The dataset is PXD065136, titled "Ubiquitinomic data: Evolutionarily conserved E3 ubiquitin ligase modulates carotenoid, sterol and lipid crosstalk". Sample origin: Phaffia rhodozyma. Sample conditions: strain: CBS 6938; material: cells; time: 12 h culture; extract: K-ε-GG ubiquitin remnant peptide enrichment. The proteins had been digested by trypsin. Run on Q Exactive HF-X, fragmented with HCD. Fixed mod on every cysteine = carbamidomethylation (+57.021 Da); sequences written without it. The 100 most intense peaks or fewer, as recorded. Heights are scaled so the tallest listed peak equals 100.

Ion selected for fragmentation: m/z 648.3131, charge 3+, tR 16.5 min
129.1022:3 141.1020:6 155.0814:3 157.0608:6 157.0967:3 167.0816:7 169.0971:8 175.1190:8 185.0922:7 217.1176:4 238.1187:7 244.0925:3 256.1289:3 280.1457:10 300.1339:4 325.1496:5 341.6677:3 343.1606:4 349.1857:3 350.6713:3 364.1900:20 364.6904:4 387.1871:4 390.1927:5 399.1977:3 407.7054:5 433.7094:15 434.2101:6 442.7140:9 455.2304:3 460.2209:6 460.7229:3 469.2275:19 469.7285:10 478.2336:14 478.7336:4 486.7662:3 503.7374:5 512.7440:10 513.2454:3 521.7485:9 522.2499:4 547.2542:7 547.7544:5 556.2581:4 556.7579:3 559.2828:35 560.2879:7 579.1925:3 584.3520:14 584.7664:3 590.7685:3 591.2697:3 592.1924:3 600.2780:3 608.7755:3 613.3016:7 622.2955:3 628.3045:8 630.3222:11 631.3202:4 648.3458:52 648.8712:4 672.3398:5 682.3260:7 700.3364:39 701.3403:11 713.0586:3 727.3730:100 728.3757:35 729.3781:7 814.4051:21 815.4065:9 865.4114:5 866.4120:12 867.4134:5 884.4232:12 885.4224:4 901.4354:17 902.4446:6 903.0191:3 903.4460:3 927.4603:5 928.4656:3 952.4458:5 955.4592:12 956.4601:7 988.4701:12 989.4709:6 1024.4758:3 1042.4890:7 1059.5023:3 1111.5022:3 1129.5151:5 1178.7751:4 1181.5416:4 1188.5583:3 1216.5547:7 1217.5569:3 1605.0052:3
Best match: RPGAGSSSPSASSSPAPTGER, confident, 99%
PTMs: none
Formula: C77H127N27O32
Calculated mass: 1941.9140 Da
Intensity explained: 78%
Bonds covered: 11 of 20
Source protein: Eukaryotic translation initiation factor 3 subunit A (TIF32, A0A0F7SLV8)
Residues: 924-944
Taxon: Phaffia rhodozyma
Order taken from the database: R1-S7, P17-E20
Matched peaks: y1 = 175.1190; y5 = 559.2828; y5^2+ = 280.1457; y6 = 630.3222; y7 = 727.3730; y7^2+ = 364.1900; y8 = 814.4051; y8^2+ = 407.7054; y9 = 901.4354; y10 = 988.4701; y11 = 1059.5023; y13^2+ = 622.2955; b7 = 613.3016; b8 = 700.3364; b8^2+ = 350.6713; b9^2+ = 399.1977; b10 = 884.4232; b10^2+ = 442.7140; b11 = 955.4592; b11^2+ = 478.2336; b12 = 1042.4890; b12^2+ = 521.7485; b13 = 1129.5151; b14 = 1216.5547; b14^2+ = 608.7755; b8-18 = 682.3260; b8-18^2+ = 341.6677; b9-18^2+ = 390.1927; b10-18 = 866.4120; b10-18^2+ = 433.7094; b11-18^2+ = 469.2275; b12-18 = 1024.4758; b12-18^2+ = 512.7440; b13-18 = 1111.5022; b13-18^2+ = 556.2581; a8 = 672.3398; a11 = 927.4603; a14 = 1188.5583; internal-PA-28 = 141.1020; internal-PG = 155.0814; internal-SP-28 = 157.0967; internal-SP-18 = 167.0816; internal-PA = 169.0971; internal-SP = 185.0922; internal-PSA-18 = 238.1187; internal-PSA = 256.1289; internal-SPSA = 343.1606; y7^2+ isotope = 364.6904; b10-18^2+ isotope = 434.2101; b11-18^2+ isotope = 469.7285; b11^2+ isotope = 478.7336; b12-18^2+ isotope = 513.2454; b12^2+ isotope = 522.2499; b13-18^2+ isotope = 556.7579; y5 isotope = 560.2879; y6 isotope = 631.3202; b8 isotope = 701.3403; y7 isotope = 728.3757; y7 2nd isotope = 729.3781; y8 isotope = 815.4065; b10-18 isotope = 867.4134; b10 isotope = 885.4224; y9 isotope = 902.4446; y9 2nd isotope = 903.4460; a11 isotope = 928.4656; b11 isotope = 956.4601; y10 isotope = 989.4709; b14 isotope = 1217.5569